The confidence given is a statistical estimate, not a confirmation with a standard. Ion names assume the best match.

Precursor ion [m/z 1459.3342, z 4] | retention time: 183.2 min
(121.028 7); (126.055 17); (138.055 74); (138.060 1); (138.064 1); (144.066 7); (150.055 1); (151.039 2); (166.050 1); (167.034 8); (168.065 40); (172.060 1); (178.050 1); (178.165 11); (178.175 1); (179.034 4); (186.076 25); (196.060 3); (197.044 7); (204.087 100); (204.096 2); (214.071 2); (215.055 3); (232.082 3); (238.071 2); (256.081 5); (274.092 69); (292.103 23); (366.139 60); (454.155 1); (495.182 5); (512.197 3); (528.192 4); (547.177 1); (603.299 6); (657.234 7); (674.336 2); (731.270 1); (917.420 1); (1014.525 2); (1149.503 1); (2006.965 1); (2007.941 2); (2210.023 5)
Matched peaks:
- 138.055: ox HexNAc fragment
- 144.066: ox HexNAc fragment
- 168.065: ox HexNAc-2H2O
- 186.076: ox HexNAc-H2O
- 204.087: ox HexNAc
- 274.092: ox NeuAc-H2O
- 292.103: ox NeuAc
- 366.139: ox HexHexNAc
- 512.197: ox HexHexNAcFuc
- 528.192: ox Hex2HexNAc
- 603.299: y5
- 657.234: ox HexHexNAcNeuAc
- 674.336: y6
- 917.420: y8
- 1149.503: y10
- 2006.965: Y0
- 2210.023: Y1
Proposed sequence: AVISMLN(HexNAc6Hex8Fuc1NeuAc4)ETMNEAPEETK isolated at M+2
Confidence in the match: probable, 90%
Alternatives: n/a
Modified residues: an N-glycan of composition HexNAc6Hex8Fuc1NeuAc4 on N7
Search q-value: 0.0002
From protein: Excitatory amino acid transporter 2 (Slc1a2, P43006)
Location: 209-226
Residues the ladder does not order: A1-E8, T9-M10, N11-E12, P14-K18

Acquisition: The sample: organism: Mus musculus; material: brain; treatment: untreated; extract: C18 desalting, MAX then HILIC glycopeptide enrichment. The digesting enzyme was trypsin. Spectra were recorded on Orbitrap Fusion Lumos using HCD fragmentation.